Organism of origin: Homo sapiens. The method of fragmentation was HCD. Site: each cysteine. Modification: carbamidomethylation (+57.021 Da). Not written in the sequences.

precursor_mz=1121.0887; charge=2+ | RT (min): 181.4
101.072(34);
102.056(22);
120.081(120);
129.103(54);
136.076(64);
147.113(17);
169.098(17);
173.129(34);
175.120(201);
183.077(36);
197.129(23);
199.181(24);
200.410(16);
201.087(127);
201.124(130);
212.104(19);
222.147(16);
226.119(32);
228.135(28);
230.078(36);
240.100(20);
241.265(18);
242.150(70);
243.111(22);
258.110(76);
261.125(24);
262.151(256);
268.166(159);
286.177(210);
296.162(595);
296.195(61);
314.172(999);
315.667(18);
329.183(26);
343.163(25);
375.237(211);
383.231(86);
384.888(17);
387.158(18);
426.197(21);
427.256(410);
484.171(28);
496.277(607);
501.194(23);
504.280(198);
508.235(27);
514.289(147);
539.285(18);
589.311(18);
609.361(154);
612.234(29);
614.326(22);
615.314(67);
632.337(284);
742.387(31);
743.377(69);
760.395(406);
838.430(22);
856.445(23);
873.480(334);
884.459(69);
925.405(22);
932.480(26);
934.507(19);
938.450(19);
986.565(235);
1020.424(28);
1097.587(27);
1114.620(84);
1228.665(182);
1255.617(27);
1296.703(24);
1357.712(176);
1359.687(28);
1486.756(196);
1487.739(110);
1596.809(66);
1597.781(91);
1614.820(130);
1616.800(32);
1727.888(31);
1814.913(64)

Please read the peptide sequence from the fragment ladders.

The precursor ion (m/z 1121.0887, charge 2+) has a neutral mass of 2240.163 Da.

y series (read from the C-terminus; start 19.018, water plus a proton):
y1 175.120: +156.102 = R
y2 262.151: +87.031 = S
y3 375.237: +113.086 = L/I
y4 504.280: +129.043 = E
y5 632.337: +128.057 = Q
y6 760.395: +128.058 = Q
y7 873.480: +113.085 = L/I
y8 986.565: +113.085 = L/I
y9 1114.620: +128.055 = Q
y10 1228.665: +114.045 = N
y11 1357.712: +129.047 = E
y12 1486.756: +129.044 = E
y13 1614.820: +128.064 = Q
y14 1727.888: +113.068 = L/I
y15 1814.913: +87.025 = S
The gap from the last y ion to the whole peptide (MH+) is 426.26, which corresponds to a stretch that the mass alone does not identify

b ions in order from the N-terminus, measured from a proton (1.007):
b2 201.087: +200.080 = a mass that would fit A + E
b3 314.172: +113.085 = L/I
b4 427.256: +113.084 = L/I
b5 514.289: +87.033 = S
b(n) 1255.617: +741.328 = a stretch that the mass alone does not identify

The steps fix <gap 200.080>LLSLQEENQLLQQELSR, where a mass stands for residues that they leave open. Mass does not tell L from I, so L stands for either.

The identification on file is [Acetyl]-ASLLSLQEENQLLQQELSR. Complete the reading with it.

The gap of 200.080 is [Acetyl]-AS, calculated 200.080.
The peptide's calculated mass is 2240.165 Da.

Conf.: very high, 99%
Ion assignments:
| m/z | ion |
|---|---|
| 101.07 | Imm-Q |
| 102.06 | Imm-E |
| 173.13 | int(SL-CO) |
| 175.12 | y1 |
| 183.08 | b2-H2O |
| 201.09 | b2 |
| 201.12 | int(SL) |
| 240.10 | int(QE-H2O) |
| 242.15 | int(LQ) |
| 243.11 | int(NQ) |
| 258.11 | int(QE) |
| 262.15 | y2 |
| 286.18 | a3 |
| 296.16 | b3-H2O |
| 314.17 | b3 |
| 329.18 | int(SLQ) |
| 375.24 | y3 |
| 427.26 | b4 |
| 496.28 | b5-H2O |
| 501.19 | int(QEEN) |
| 504.28 | y4 |
| 514.29 | b5 |
| 609.36 | b6-H2O |
| 614.33 | y5-H2O |
| 615.31 | y5-NH3 |
| 632.34 | y5 |
| 742.39 | y6-H2O |
| 743.38 | y6-NH3 |
| 760.40 | y6 |
| 856.45 | y7-NH3 |
| 873.48 | y7 |
| 986.57 | y8 |
| 1097.59 | y9-NH3 |
| 1114.62 | y9 |
| 1228.67 | y10 |
| 1255.62 | b11 |
| 1357.71 | y11 |
| 1486.76 | y12 |
| 1596.81 | y13-H2O |
| 1597.78 | y13-NH3 |
| 1614.82 | y13 |
| 1727.89 | y14 |
| 1814.91 | y15 |